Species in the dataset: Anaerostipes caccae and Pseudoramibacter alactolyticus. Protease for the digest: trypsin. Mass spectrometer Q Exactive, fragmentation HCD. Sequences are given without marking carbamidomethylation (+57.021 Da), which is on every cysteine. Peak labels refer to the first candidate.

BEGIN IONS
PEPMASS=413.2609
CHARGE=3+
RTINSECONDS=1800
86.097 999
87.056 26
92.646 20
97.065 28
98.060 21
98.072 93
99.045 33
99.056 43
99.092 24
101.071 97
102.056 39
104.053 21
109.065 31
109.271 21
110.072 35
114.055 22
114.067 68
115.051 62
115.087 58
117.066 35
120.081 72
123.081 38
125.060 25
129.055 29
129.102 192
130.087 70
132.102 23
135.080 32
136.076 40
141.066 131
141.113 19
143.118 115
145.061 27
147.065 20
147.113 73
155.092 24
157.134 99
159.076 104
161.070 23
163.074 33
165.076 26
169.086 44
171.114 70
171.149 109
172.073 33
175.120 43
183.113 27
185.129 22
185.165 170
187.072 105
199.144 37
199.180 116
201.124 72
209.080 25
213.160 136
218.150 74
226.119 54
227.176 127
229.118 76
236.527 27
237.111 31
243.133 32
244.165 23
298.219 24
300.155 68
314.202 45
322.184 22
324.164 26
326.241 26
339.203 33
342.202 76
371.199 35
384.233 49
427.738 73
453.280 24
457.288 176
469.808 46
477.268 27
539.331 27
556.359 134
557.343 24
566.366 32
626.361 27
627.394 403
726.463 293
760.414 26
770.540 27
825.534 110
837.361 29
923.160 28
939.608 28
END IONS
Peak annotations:
mz,ion
147.113,y1
244.165,y2
457.288,y4
556.359,y5
627.394,y6
314.202,y6²⁺
726.463,y7
825.534,y8
469.808,y9²⁺
187.072,b2
300.155,b3
129.102,y1-H2O
130.087,y1-NH3
539.331,y5-NH3
159.076,a2
143.118,internal-VA-CO
171.114,internal-VA
171.149,internal-VV-CO
185.165,internal-LV-CO
199.144,internal-VV
199.180,internal-IL-CO
201.124,internal-DI-CO
213.160,internal-LV
227.176,internal-IL
229.118,internal-DI
326.241,internal-ILV
342.202,internal-DIL
384.233,internal-AVGR
86.097,immonium L/I
Potential peptides:
#1 ADILVVAVGRPK (very high, 99%)
Molecular formula: C56H100N16O15 | Monoisotopic mass: 1236.7554 Da | Precursor error: +4.4 ppm | Intensity explained: 63% | Bond coverage: 9 of 11 | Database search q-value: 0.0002 | From protein: Bifunctional protein FolD (folD, B0MJ49) | Protein positions: 201-212 | Order not shown by the fragments: A1-D2, G9-R10